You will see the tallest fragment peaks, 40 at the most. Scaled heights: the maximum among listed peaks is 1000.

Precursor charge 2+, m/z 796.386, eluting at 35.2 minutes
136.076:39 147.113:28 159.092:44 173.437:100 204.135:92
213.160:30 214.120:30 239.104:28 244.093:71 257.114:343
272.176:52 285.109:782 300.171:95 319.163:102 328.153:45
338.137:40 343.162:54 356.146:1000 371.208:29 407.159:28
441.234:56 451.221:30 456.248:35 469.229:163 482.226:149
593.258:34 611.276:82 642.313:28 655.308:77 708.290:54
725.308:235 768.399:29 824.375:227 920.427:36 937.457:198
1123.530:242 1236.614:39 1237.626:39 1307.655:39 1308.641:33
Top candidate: (+26.02)-EEAIWLVNEYDGK [probable]
Modifications: an acetaldehyde adduct on the N-terminus
Calculated monoisotopic mass: 1590.7566 Da
Explained intensity: 96%
From protein: N-acetyl sugar amidotransferase (HMPREF0397_1941, D5RFF6)
Observed mass: 1590.757 Da
Residues whose order the peaks leave open: E1-E2
Interpreted peaks: 136.076: Y immonium, 147.113: y1, 159.092: W immonium, 204.135: y2, 213.160: int LV, 214.120: int VN, 244.093: int NE, 257.114: a2, 272.176: int IW-CO, 285.109: b2, 300.171: int IW, 319.163: y3, 328.153: a3, 338.137: b3-H2O, 343.162: int VNE, 356.146: b3, 371.208: int AIW, 407.159: int NEY, 441.234: a4, 451.221: b4-H2O, 456.248: int LVNE, 469.229: b4, 482.226: y4, 593.258: y5-H2O, 611.276: y5, 655.308: b5, 708.290: y6-NH3, 725.308: y6, 768.399: b6, 824.375: y7, 920.427: y8-NH3, 937.457: y8, 1123.530: y9, 1236.614: y10, 1237.626: y10 13C, 1307.655: y11

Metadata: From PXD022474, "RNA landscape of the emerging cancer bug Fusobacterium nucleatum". Species of origin: Fusobacterium nucleatum subsp. nucleatum ATCC 23726. Conditions of this sample: strain: ATCC 23726. Digest: trypsin. The measurements used Orbitrap Fusion as the mass spectrometer and HCD for fragmentation.